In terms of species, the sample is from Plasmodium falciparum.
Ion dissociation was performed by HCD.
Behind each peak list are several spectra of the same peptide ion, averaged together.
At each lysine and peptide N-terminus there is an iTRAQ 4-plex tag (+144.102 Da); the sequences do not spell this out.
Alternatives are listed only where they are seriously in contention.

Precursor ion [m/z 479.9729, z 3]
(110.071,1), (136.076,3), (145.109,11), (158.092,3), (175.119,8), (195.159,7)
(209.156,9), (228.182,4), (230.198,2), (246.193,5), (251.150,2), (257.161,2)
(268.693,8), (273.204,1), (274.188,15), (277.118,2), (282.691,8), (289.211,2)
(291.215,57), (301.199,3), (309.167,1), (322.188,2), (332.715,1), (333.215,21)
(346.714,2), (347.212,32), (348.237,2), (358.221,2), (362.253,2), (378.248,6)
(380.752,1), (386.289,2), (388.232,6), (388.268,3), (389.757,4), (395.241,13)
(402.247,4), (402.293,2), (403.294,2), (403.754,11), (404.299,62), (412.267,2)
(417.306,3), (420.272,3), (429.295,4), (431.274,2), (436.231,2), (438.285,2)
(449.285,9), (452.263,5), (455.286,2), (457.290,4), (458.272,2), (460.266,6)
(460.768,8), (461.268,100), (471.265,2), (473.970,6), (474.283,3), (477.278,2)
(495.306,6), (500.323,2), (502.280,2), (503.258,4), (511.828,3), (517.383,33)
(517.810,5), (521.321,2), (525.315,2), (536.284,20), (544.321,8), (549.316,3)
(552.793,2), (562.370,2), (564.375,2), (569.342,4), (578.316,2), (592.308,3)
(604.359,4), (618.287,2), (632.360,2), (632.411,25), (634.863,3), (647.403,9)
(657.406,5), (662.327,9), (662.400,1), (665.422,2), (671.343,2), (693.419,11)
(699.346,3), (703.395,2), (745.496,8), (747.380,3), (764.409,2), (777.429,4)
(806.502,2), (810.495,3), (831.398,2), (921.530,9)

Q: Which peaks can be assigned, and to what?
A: y1 (291.22) | y2 (404.30) | y3 (517.38) | y4 (632.41) | y5 (745.50) | b1 (417.31) | b1(2+) (209.16) | b2 (564.38) | b2(2+) (282.69) | b3 (693.42) | b3(2+) (347.21) | b4 (806.50) | b4(2+) (403.75) | b5 (921.53) | b5(2+) (461.27) | b6(2+) (517.81) | y1-H2O (273.20) | y1-NH3 (274.19) | y2-H2O (386.29) | b4-NH3(2+) (395.24) | b5-H2O(2+) (452.26) | a3 (665.42) | precursor-H2O(3+) (473.97) | FE internal (277.12) | LDIL internal (455.29) | intact tag (145.11)

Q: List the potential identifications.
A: KFELDILK - 99%

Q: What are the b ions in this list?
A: b1, b2, b3, b4, b5 and b6.

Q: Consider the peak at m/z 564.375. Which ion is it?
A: The peak at m/z 564.375 is assigned to b2, which represents the first 2 residues (KF), charge 1+.

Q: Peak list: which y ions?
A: y1, y2, y3, y4 and y5.